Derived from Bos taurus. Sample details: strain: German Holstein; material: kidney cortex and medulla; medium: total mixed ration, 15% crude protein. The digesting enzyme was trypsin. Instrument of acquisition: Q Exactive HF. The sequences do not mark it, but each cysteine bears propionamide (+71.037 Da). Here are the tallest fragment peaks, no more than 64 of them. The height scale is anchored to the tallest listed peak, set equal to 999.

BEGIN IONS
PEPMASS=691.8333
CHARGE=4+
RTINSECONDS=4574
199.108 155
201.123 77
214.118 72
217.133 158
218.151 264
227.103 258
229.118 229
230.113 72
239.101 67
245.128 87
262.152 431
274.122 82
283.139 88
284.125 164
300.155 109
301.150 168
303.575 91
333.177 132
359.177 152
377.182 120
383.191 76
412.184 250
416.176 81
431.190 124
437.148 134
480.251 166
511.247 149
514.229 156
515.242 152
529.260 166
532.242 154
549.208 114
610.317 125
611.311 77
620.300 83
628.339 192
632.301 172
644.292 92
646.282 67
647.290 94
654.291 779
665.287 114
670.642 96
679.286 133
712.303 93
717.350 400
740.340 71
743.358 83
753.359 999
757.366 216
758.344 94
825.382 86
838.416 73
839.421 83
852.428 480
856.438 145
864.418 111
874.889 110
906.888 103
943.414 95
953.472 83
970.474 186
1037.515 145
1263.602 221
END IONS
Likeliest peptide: IDATQVEVNPFGETPEGQVVCFDAK (99%)
Formula: C121H186N30O42S; Calculated mass: 2763.3062 Da; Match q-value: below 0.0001; Order not fixed by the main ion series: I1-D2, T4-Q5, P10-T14, P15-E16, G17-Q18, A24-K25
Annotation: 199.108 = int TP, 201.123 = a2, 214.118 = int VN, 217.133 = int PF-28, 218.151 = y2, 227.103 = int PE, 229.118 = b2, 230.113 = int TQ, 245.128 = int PF, 274.122 = int VC, 283.139 = int ATQ-18, 284.125 = int PEG, 300.155 = b3, 301.150 = int ATQ, 333.177 = y3, 377.182 = y6^2, 383.191 = b4-18, 412.184 = int PEGQ, 416.176 = int DATQ, 431.190 = int PFGE, 437.148 = int CFD, 480.251 = y4, 511.247 = b5-18, 529.260 = b5, 532.242 = int PFGET, 610.317 = b6-18, 611.311 = b6-17, 628.339 = b6, 632.301 = y11^2, 654.291 = y5, 740.340 = b7-17, 753.359 = y6, 757.366 = b7, 838.416 = b8-18, 839.421 = b8-17, 852.428 = y7, 856.438 = b8, 970.474 = b9, 1037.515 = y9, 1263.602 = y11